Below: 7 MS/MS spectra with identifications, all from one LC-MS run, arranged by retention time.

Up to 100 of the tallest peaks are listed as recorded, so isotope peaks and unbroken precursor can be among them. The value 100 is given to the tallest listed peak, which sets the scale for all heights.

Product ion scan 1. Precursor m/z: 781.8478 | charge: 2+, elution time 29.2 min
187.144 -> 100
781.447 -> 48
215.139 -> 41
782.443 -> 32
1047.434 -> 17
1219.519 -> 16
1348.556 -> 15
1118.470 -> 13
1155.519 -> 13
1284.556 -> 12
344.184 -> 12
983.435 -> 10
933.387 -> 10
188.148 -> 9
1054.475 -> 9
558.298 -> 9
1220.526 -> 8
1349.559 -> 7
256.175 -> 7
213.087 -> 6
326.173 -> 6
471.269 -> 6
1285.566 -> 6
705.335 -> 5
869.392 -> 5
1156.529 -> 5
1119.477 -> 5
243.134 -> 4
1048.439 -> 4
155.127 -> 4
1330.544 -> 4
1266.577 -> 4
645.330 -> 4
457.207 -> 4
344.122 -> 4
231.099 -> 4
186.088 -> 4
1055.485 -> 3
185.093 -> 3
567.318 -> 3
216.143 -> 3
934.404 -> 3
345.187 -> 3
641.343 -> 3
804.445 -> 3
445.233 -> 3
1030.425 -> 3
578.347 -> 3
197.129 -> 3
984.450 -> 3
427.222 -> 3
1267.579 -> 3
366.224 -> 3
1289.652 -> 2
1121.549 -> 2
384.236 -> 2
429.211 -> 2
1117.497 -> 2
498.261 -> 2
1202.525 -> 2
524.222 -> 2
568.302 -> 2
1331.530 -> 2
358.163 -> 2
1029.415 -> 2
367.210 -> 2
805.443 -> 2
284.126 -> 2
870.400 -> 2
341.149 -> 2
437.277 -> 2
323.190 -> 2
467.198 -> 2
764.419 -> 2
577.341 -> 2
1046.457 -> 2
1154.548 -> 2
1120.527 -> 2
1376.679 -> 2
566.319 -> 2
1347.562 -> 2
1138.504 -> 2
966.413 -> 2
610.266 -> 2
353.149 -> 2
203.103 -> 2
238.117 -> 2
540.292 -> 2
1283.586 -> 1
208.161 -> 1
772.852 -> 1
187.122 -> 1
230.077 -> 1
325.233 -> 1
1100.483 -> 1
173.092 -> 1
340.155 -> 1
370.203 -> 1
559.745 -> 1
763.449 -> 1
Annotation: 155.13: y1 | 173.09: TA internal | 186.09: AN internal | 187.14: a2 | 188.15: a2 M+1 | 197.13: b2-H2O | 203.10: ET-CO internal | 213.09: ET-H2O internal | 215.14: b2 | 216.14: b2 M+1 | 231.10: ET internal | 243.13: LE internal | 256.18: y2 | 326.17: b3-H2O | 344.18: b3 | 345.19: b3 M+1 | 366.22: y3-H2O | 367.21: y3-NH3 | 384.24: y3 | 427.22: b4-H2O | 445.23: b4 | 467.20: y7++ | 471.27: y4 | 498.26: b5-H2O | 524.22: y8++ | 540.29: y5-H2O | 558.30: y5 | 559.75: y9++ | 610.27: y10++ | 705.34: y6 | 772.85: precursor-H2O++ | 869.39: y7-CH4SO | 870.40: y7-CH4SO M+1 | 933.39: y7 | 983.44: y8-CH4SO | 1029.42: y8-H2O | 1047.43: y8 | 1048.44: y8 M+1 | 1054.48: y9-CH4SO | 1055.49: y9-CH4SO M+1 | 1118.47: y9 | 1119.48: y9 M+1 | 1155.52: y10-CH4SO | 1156.53: y10-CH4SO M+1 | 1219.52: y10 | 1220.53: y10 M+1 | 1284.56: y11-CH4SO | 1285.57: y11-CH4SO M+1 | 1330.54: y11-H2O | 1331.53: y11-NH3 | 1348.56: y11 | 1349.56: y11 M+1
Best match: TLETANC[+125.0477]M[+15.9949]SSQTK[+8.0142] (90%)
Precursor neutral mass: 1561.681 Da

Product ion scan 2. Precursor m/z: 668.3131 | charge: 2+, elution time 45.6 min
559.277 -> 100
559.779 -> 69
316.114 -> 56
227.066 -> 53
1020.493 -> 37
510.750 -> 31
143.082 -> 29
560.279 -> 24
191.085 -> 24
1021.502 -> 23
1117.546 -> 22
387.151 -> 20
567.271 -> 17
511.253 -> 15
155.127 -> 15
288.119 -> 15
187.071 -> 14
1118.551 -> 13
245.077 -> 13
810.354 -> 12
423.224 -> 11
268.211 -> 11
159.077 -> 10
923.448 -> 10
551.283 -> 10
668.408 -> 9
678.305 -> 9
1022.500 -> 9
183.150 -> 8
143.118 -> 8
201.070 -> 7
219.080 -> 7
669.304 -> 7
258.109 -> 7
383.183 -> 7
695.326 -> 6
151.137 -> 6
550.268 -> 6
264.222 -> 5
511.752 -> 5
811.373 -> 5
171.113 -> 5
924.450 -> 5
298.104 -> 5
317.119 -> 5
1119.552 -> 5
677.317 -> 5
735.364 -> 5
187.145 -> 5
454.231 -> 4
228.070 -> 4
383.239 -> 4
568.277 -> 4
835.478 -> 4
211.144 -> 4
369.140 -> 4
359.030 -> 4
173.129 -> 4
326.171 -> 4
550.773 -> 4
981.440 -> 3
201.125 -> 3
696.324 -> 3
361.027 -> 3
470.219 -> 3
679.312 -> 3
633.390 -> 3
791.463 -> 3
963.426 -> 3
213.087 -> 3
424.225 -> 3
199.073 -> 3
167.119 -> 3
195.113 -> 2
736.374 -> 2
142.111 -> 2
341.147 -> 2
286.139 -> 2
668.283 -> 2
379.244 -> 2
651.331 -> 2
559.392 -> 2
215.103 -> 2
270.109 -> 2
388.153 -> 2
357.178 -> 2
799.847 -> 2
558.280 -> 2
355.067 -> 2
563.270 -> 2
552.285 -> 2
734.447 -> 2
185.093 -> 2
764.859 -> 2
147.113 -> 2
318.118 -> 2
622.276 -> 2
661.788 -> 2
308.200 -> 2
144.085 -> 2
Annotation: 155.13: y1 | 167.12: PP-CO internal | 183.15: PL-CO internal | 185.09: PS internal | 191.09: a2 | 195.11: PP internal | 201.07: b2-H2O | 211.14: PL internal | 219.08: b2 | 326.17: PLD internal | 341.15: DQP internal | 357.18: LDQ internal | 383.18: y2 | 423.22: PPLD internal | 424.23: PPLD internal M+1 | 454.23: PLDQ internal | 470.22: y3 | 510.75: y8++ | 511.25: y8++ M+1 | 511.75: y8++ M+2 | 550.27: y9-H2O++ | 550.77: y9-H2O++ M+1 | 551.28: PPLDQ internal | 552.29: PPLDQ internal M+1 | 559.28: y9++ | 559.78: y9++ M+1 | 560.28: y9++ M+2 | 567.27: y4 | 568.28: y4 M+1 | 677.32: y5-H2O | 678.31: y5-NH3 | 679.31: y5-NH3 M+1 | 695.33: y5 | 696.32: y5 M+1 | 810.35: y6 | 923.45: y7 | 924.45: y7 M+1 | 1020.49: y8 | 1021.50: y8 M+1 | 1022.50: y8 M+2 | 1117.55: y9 | 1118.55: y9 M+1 | 1119.55: y9 M+2
Best match: SMPPLDQPSC[+125.0477]K[+8.0142] (90%)
Precursor neutral mass: 1334.612 Da

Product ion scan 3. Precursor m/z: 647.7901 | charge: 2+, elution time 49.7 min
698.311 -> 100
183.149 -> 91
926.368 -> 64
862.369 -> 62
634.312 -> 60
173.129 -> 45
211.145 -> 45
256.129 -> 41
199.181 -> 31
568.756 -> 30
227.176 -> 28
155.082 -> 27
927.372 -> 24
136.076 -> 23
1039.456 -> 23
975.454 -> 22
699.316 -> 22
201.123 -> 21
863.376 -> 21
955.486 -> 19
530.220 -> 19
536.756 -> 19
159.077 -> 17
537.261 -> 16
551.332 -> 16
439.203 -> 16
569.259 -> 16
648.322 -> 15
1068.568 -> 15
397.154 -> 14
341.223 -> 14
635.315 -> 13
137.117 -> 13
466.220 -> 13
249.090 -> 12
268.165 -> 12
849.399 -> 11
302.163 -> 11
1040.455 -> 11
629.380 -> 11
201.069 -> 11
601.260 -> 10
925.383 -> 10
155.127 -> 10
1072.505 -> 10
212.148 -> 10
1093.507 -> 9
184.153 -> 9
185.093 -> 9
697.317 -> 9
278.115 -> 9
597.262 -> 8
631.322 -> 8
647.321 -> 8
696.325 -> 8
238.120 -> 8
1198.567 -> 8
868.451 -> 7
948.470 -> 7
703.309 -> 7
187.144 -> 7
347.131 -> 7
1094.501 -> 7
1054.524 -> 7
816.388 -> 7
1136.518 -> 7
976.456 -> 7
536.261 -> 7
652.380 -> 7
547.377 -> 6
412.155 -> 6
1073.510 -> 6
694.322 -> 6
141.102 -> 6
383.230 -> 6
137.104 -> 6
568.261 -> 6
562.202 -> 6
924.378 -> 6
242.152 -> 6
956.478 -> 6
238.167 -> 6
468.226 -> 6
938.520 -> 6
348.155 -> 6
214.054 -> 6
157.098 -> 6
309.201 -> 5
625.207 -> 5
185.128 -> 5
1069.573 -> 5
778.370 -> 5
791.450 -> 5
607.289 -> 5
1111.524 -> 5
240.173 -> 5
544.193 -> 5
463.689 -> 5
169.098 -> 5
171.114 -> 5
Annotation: 137.12: y1-H2O | 155.13: y1 | 159.08: b2 | 238.12: b3-H2O | 256.13: b3 | 268.17: GPL internal | 302.16: y2 | 397.15: C[+125.0477]PA internal | 439.20: PLC[+125.0477] internal | 463.69: y6++ | 466.22: y3-CH4SO | 530.22: y3 | 536.76: y8-CH4SO++ | 537.26: y4-CH4SO | 544.19: PAC[+125.0477]M[+15.9949] internal | 568.76: y8++ | 569.26: y8++ M+1 | 601.26: y4 | 607.29: PLC[+125.0477]PA internal | 634.31: y5-CH4SO | 635.32: y5-CH4SO M+1 | 694.32: b6 | 698.31: y5 | 699.32: y5 M+1 | 862.37: y6-CH4SO | 863.38: y6-CH4SO M+1 | 926.37: y6 | 927.37: y6 M+1 | 975.45: y7-CH4SO | 976.46: y7-CH4SO M+1 | 1039.46: y7 | 1040.46: y7 M+1 | 1072.51: y8-CH4SO | 1073.51: y8-CH4SO M+1
Best match: TGPLC[+125.0477]PAC[+125.0477]M[+15.9949]K[+8.0142] (90%)
Precursor neutral mass: 1293.566 Da

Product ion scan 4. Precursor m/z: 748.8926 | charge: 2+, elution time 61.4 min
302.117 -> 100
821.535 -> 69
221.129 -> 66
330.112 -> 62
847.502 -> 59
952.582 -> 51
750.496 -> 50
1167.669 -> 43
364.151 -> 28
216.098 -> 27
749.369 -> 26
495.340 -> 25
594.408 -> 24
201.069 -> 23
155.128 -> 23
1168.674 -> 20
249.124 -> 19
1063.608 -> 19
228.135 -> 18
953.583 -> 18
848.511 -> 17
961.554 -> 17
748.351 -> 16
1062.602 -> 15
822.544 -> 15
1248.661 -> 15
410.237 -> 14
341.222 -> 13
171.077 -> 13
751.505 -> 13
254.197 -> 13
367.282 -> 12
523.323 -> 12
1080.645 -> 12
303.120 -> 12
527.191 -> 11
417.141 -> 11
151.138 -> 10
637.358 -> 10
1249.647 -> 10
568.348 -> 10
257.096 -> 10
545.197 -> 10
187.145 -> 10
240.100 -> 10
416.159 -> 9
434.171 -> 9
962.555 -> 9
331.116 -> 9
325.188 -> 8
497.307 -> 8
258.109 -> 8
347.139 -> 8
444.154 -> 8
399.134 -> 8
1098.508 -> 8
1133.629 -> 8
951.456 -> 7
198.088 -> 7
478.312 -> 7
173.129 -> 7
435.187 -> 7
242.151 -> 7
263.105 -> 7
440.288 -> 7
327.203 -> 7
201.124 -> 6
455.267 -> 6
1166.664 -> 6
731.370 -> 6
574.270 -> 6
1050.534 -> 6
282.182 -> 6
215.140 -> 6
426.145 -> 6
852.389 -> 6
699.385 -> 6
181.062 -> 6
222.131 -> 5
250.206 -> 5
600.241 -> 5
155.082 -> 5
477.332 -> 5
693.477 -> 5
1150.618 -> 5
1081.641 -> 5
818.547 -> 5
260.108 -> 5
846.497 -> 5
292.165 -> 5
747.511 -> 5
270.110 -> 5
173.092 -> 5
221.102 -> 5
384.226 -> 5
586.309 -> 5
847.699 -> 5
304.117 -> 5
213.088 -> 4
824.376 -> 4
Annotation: 155.13: y1 | 198.09: SQ-H2O internal | 216.10: SQ internal | 228.14: VQ internal | 242.15: QL internal | 254.20: y2 | 260.11: QM internal | 302.12: a2 | 303.12: a2 M+1 | 327.20: VVQ internal | 330.11: b2 | 331.12: b2 M+1 | 341.22: VQL internal | 347.14: SQM internal | 367.28: y3 | 384.23: GVVQ internal | 399.13: b3-H2O | 417.14: b3 | 426.15: C[+125.0477]SQ-H2O internal | 440.29: VVQL internal | 444.15: C[+125.0477]SQ internal | 477.33: y4-H2O | 478.31: y4-NH3 | 495.34: y4 | 527.19: b4-H2O | 545.20: b4 | 594.41: y5 | 693.48: y6 | 750.50: y7 | 751.51: y7 M+1 | 821.54: y8 | 822.54: y8 M+1 | 952.58: y9 | 953.58: y9 M+1 | 1063.61: y10-NH3 | 1080.65: y10 | 1081.64: y10 M+1 | 1167.67: y11 | 1168.67: y11 M+1
Best match: TC[+125.0477]SQMAGVVQLVK[+8.0142] (90%)
Precursor neutral mass: 1495.771 Da

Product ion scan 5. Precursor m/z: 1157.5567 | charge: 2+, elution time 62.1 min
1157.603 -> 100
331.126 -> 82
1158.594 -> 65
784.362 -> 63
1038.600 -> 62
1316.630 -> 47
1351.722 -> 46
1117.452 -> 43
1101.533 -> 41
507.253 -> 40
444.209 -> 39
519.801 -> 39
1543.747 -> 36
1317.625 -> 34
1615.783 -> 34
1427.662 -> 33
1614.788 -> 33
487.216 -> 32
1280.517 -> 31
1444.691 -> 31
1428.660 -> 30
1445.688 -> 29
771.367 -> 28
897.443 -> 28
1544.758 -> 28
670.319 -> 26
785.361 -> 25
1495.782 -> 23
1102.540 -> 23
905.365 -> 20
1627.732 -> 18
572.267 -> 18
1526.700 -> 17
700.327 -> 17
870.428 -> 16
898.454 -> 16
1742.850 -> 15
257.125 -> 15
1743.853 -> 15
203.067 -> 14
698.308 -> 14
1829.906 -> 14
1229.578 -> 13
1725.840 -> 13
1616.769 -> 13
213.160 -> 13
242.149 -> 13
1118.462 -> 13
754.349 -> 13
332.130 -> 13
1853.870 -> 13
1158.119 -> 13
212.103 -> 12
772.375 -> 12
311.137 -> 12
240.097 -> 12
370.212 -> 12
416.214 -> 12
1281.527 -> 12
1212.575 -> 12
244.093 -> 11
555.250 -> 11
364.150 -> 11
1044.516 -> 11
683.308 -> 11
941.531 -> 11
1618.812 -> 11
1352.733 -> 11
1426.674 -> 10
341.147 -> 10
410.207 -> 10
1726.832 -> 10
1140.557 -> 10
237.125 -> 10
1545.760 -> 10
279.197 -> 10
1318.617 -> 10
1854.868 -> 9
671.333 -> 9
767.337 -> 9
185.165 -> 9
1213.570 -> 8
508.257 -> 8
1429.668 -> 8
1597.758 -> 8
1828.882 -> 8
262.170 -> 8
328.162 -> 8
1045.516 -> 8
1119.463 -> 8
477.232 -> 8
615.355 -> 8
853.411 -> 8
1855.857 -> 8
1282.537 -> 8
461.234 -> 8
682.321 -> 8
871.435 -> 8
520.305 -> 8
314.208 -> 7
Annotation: 203.07: b2 | 242.15: QL internal | 244.09: DQ internal | 257.13: QQ internal | 262.17: y2-NH3 | 279.20: y2 | 328.16: QQA internal | 331.13: b3 | 332.13: b3 M+1 | 370.21: QLQ internal | 416.21: a4 | 444.21: b4 | 507.25: y3 | 508.26: y3 M+1 | 555.25: b5-NH3 | 572.27: b5 | 670.32: y4 | 682.32: b6-H2O | 683.31: b6-NH3 | 700.33: b6 | 754.35: b7-NH3 | 767.34: y5-NH3 | 771.37: b7 | 772.38: b7 M+1 | 784.36: y5 | 785.36: y5 M+1 | 853.41: b8-NH3 | 870.43: b8 | 871.44: b8 M+1 | 897.44: y6 | 898.45: y6 M+1 | 1044.52: y7 | 1045.52: y7 M+1 | 1101.53: y8 | 1102.54: y8 M+1 | 1212.58: y9-NH3 | 1213.57: y9-NH3 M+1 | 1229.58: y9 | 1316.63: y10 | 1317.63: y10 M+1 | 1318.62: y10 M+2 | 1426.67: y11-H2O | 1427.66: y11-NH3 | 1428.66: y11-NH3 M+1 | 1429.67: y11-NH3 M+2 | 1444.69: y11 | 1445.69: y11 M+1 | 1543.75: y12 | 1544.76: y12 M+1 | 1545.76: y12 M+2 | 1597.76: y13-NH3 | 1614.79: y13 | 1615.78: y13 M+1 | 1725.84: y14-NH3 | 1726.83: y14-NH3 M+1 | 1742.85: y14 | 1743.85: y14 M+1 | 1853.87: y15-NH3 | 1854.87: y15-NH3 M+1 | 1855.86: y15-NH3 M+2
Best match: SDQLQQAVQSQGFINYC[+125.0477]QK[+4.0251] (90%)
Precursor neutral mass: 2313.099 Da

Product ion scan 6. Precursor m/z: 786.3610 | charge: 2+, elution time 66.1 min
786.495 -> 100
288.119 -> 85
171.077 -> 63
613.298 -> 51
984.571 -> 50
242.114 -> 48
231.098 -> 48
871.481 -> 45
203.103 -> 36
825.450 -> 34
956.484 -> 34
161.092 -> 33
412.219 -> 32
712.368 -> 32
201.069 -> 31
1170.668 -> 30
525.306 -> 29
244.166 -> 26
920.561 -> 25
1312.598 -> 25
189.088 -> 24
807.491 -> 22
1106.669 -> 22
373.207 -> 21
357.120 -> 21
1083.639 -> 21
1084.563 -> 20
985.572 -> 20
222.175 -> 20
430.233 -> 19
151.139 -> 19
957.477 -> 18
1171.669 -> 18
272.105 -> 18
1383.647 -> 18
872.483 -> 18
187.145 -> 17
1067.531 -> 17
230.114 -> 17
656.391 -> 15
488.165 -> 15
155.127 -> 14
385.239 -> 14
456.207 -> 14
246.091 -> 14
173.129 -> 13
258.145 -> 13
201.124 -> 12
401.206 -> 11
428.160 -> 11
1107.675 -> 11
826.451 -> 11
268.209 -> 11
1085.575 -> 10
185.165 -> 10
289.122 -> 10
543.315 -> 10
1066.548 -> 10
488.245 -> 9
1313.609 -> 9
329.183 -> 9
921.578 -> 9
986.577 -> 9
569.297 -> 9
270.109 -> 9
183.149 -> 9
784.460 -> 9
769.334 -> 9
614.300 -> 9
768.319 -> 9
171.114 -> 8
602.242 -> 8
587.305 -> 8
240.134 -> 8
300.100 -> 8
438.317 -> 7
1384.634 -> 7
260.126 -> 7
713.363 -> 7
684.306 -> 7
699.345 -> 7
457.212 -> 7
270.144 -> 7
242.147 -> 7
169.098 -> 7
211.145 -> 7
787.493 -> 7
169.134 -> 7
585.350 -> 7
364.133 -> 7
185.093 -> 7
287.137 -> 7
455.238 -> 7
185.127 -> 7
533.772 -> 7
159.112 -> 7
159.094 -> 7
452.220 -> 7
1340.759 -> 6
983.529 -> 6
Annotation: 151.14: y1 | 161.09: a2 | 171.08: b2-H2O | 189.09: b2 | 222.18: y2 | 242.11: b3-H2O | 260.13: b3 | 385.24: y3 | 428.16: AC[+125.0477]Q internal | 488.17: C[+125.0477]QM internal | 613.30: y4 | 614.30: y4 M+1 | 712.37: y5 | 825.45: y6 | 826.45: y6 M+1 | 956.48: y7 | 1067.53: y8-NH3 | 1084.56: y8 | 1085.58: y8 M+1 | 1312.60: y9 | 1313.61: y9 M+1 | 1383.65: y10
Best match: STAC[+125.0477]QMLVC[+125.0477]YAK[+4.0251] (90%)
Precursor neutral mass: 1570.707 Da

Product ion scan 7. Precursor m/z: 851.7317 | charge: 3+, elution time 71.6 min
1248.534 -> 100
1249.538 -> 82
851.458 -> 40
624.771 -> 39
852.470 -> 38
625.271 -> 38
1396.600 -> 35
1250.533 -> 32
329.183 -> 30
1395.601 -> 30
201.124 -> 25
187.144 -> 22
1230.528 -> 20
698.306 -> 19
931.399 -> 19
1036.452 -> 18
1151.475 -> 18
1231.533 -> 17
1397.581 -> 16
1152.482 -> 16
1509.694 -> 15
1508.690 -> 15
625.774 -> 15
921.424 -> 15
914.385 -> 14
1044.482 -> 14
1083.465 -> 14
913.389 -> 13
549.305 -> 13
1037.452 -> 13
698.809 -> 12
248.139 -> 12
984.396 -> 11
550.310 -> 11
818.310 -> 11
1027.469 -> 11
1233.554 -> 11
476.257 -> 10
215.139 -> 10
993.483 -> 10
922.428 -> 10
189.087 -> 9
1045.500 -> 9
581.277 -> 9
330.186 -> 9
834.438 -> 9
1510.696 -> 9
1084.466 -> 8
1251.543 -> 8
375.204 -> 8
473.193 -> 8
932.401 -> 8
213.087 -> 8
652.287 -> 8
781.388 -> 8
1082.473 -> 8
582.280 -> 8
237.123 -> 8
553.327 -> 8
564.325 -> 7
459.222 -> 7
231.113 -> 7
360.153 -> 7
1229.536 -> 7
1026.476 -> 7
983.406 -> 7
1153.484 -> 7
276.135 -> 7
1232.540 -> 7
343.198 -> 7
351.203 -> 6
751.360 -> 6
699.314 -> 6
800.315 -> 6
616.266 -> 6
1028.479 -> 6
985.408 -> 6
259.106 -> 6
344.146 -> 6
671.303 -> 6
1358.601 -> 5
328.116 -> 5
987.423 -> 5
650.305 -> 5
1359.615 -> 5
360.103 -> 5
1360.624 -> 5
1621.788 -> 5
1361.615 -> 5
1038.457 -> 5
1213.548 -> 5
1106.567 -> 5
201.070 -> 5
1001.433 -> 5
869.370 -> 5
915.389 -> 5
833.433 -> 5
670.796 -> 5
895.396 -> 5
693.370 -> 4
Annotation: 189.09: b2 | 213.09: PD internal | 259.11: SGN internal | 328.12: PDD internal | 344.15: VED internal | 360.10: EDD internal | 360.15: b4 | 459.22: b5 | 564.33: y3 | 616.27: y8-NH3++ | 624.77: y8++ | 625.27: y8++ M+1 | 625.77: y8++ M+2 | 693.37: y4 | 698.31: y9++ | 698.81: y9++ M+1 | 699.31: y9++ M+2 | 800.32: b8-H2O | 818.31: b8 | 913.39: b9-H2O | 914.39: b9-NH3 | 915.39: b9-NH3 M+1 | 921.42: y5 | 922.43: y5 M+1 | 931.40: b9 | 932.40: b9 M+1 | 1026.48: b10-H2O | 1027.47: b10-NH3 | 1028.48: b10-NH3 M+1 | 1036.45: y6 | 1037.45: y6 M+1 | 1038.46: y6 M+2 | 1044.48: b10 | 1151.48: y7 | 1152.48: y7 M+1 | 1153.48: y7 M+2 | 1230.53: y8-H2O | 1231.53: y8-H2O M+1 | 1232.54: y8-H2O M+2 | 1248.53: y8 | 1249.54: y8 M+1 | 1250.53: y8 M+2 | 1251.54: y8 M+3 | 1395.60: y9 | 1396.60: y9 M+1 | 1508.69: y10 | 1509.69: y10 M+1 | 1510.70: y10 M+2 | 1621.79: y11
Best match: TSGNVEDDLIIFPDDC[+125.0477]EFK[+114.0429]R at M+1 (90%)
Precursor neutral mass: 2552.173 Da (M+1 peak)

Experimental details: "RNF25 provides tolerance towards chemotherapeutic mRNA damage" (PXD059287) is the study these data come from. The analysed material came from Homo sapiens. Experimental condition: strain: HAP1; material: cells; dose: 5 µM; time: 4 hours; extract: diGly (ubiquitin remnant) peptide enrichment. Protein digestion was performed with trypsin. Spectra were recorded on Q Exactive Plus using HCD fragmentation.